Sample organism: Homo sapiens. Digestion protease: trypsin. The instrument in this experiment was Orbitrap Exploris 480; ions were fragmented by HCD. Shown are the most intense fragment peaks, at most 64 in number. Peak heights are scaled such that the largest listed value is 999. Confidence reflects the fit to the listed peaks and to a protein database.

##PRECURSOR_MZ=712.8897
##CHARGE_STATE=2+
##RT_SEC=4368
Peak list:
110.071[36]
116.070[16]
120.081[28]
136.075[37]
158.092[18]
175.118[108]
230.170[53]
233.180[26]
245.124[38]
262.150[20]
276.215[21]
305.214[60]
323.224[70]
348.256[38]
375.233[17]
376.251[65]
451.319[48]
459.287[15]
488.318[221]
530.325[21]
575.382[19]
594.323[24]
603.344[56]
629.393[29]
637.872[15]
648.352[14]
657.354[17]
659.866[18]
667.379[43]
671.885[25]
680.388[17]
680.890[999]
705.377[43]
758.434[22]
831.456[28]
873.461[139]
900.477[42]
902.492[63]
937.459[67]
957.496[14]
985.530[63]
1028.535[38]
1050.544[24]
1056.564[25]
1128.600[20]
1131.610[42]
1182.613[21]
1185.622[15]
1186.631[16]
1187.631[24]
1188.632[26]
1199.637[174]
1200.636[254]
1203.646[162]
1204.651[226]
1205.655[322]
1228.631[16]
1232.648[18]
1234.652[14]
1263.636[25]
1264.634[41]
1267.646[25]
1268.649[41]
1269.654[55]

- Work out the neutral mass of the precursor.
  1423.765 Da, obtained as 2 × (m/z − 1.00728).

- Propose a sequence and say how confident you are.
  (+304.21)-AM(+15.99)AVEDIISR - high, 99%

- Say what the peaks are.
  680.890 → p-CH4SO(2+)
488.318 → y4
873.461 → b6-CH4SO
175.118 → y1
937.459 → b6
376.251 → b1
985.530 → y9-CH4SO
902.492 → y8
305.214 → tag ion
603.344 → y5
348.256 → a1
245.124 → y2-NH3
629.393 → b4-CH4SO
831.456 → y7
1050.544 → b7
594.323 → b3
758.434 → b5-CH4SO
530.325 → b3-CH4SO
262.150 → y2
1232.648 → b9-H2O
158.092 → y1-NH3
375.233 → y3
459.287 → b2-CH4SO

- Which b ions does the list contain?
  b1, b3, b6 and b7.